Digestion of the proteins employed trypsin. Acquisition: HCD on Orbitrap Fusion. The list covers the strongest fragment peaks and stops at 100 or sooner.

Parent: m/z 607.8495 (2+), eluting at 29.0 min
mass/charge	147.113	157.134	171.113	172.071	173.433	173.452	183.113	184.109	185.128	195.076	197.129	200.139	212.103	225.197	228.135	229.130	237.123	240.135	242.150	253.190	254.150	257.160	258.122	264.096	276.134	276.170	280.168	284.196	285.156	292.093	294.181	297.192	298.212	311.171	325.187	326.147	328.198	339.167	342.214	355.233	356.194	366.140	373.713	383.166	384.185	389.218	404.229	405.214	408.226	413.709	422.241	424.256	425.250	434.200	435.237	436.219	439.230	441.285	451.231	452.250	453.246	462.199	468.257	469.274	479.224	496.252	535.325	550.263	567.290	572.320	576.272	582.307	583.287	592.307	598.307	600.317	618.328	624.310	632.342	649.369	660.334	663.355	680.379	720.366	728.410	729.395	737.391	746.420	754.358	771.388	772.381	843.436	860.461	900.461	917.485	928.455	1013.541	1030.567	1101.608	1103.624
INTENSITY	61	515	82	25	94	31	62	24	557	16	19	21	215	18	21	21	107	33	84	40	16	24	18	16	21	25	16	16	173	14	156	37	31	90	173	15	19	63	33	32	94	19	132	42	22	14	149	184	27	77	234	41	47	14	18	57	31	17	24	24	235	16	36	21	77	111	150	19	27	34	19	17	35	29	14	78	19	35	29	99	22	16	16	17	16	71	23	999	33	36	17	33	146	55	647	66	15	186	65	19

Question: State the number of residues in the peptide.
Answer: Residue count: 11.

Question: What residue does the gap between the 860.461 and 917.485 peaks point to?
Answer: The interval measures 57.024 and matches glycine (G), residue mass 57.021.

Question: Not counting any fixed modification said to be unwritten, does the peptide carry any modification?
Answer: No.

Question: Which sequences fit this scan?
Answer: LAIGNPNIQFK
Est. probability: 0.99

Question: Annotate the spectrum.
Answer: y6 746.420; y8 917.485; b2 185.128; a2 157.134; internal-PNIQ 453.246; y3 422.241; internal-NP 212.103; y9 1030.567; y3-NH3 405.214; y5^2 325.187; internal-IGN 285.156; y2 294.181; y4 535.325; y3-H2O 404.229; y7 860.461; y6^2 373.713; y5 649.369; internal-NIQ 356.194; internal-IQ 242.150; internal-IG 171.113; internal-PNIQF 600.317; y6-NH3 729.395; y10 1101.608; y1 147.113; y8-NH3 900.461; internal-GNPN 383.166; y7-NH3 843.436; b4 355.233; b3 298.212; internal-NPNI 439.230; y5-NH3 632.342; y2-H2O 276.170; internal-GN 172.071; internal-NP-CO 184.109; b5-NH3 452.250; internal-NI-CO 200.139; internal-NI 228.135; b5 469.274; internal-QF 276.134; a5 441.285; b7 680.379; y9-NH3 1013.541; internal-NPN 326.147; internal-IQF 389.218

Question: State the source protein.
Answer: DNA mismatch repair protein MutL (mutL, Q187T7), residues 179 to 189.

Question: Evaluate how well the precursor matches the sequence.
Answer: The calculated m/z comes out at 607.8482, for an error of +2.1 ppm.